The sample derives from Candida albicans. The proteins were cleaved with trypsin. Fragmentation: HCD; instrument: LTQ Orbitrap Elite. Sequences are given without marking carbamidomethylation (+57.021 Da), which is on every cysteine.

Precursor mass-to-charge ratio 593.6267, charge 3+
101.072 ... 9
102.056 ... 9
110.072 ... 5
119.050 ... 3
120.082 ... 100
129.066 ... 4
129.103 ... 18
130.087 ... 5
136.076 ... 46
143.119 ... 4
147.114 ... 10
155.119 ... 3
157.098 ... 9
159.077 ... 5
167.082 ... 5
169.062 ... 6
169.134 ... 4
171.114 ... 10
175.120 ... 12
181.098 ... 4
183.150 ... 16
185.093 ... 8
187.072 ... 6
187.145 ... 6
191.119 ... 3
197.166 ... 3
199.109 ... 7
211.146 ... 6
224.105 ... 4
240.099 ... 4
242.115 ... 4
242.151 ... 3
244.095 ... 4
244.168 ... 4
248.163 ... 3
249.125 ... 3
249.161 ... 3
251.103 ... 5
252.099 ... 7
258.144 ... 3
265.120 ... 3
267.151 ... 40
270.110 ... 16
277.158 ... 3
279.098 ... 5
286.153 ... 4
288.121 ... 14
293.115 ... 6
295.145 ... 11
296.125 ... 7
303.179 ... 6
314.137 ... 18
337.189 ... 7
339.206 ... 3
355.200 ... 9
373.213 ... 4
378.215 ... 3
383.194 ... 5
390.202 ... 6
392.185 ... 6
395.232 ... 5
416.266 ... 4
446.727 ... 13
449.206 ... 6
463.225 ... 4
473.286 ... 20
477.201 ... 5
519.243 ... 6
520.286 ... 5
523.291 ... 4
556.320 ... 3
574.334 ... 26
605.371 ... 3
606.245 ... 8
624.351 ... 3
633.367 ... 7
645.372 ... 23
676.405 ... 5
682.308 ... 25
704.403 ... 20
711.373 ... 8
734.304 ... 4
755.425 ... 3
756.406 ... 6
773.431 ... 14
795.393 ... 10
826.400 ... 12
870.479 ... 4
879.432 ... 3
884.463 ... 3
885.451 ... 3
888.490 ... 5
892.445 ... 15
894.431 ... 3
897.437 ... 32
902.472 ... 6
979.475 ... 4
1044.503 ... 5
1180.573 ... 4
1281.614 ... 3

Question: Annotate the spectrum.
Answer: 101.072 imm Q, 102.056 a1, 136.076 imm Y, 159.077 a2, 169.062 b2-H2O, 175.120 y1, 187.072 b2, 270.110 b3-H2O, 286.153 y2-NH3, 288.121 b3, 296.125 internal PTD-H2O, 303.179 y2, 314.137 internal PTD, 378.215 y7-H2O^2, 383.194 b4-H2O, 416.266 y3, 473.286 y4, 477.201 internal PTDY, 556.320 y5-H2O, 574.334 y5, 606.245 internal PTDYE, 645.372 y6, 734.304 internal PTDYEQ, 755.425 y7-H2O, 756.406 y7-NH3, 773.431 y7, 884.463 y8-H2O, 885.451 y8-NH3, 902.472 y8, 1180.573 y10, 1281.614 y11

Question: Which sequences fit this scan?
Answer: EGTIPTDYEQATGLQR (0.99)
Further peaks fit a co-eluting peptide: KLDYLAPSPIYENEK (3+), giving 147.114 y1, 390.202 y3, 519.243 y4, 633.367 b5, 682.308 y5, 704.403 b6, 795.393 y6, 888.490 b8, 892.445 y7, 979.475 y8